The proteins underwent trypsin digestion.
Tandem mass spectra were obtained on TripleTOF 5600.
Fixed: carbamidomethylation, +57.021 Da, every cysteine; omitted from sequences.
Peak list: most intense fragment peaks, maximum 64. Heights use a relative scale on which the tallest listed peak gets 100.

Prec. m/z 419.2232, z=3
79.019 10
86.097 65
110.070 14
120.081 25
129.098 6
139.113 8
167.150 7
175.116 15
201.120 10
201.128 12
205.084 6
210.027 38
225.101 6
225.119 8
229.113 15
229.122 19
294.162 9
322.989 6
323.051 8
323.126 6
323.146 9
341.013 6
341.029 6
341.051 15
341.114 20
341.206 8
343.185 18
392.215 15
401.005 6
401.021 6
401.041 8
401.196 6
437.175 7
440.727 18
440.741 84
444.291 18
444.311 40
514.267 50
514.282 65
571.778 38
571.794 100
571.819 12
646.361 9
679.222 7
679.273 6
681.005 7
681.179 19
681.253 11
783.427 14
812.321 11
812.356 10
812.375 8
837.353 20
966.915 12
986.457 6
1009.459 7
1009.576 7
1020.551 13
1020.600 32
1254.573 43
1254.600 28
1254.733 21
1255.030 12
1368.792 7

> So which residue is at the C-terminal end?
Arginine [R].

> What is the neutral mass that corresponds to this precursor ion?
(m/z − 1.00728) × 3 = 1254.648 Da.

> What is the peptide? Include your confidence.
LDFPHSDLRR
Chance of being right: 0.99

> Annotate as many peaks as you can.
175.116 is y1 | 444.311 is y3 | 646.361 is y5 | 783.427 is y6 | 392.215 is y6++ | 440.741 is y7++ | 294.162 is y7+++ | 514.282 is y8++ | 343.185 is y8+++ | 571.794 is y9++ | 229.122 is b2 | 812.356 is b7 | 201.120 is a2 | 225.101 is internal HS | 86.097 is immonium L/I | 110.070 is immonium H | 120.081 is immonium F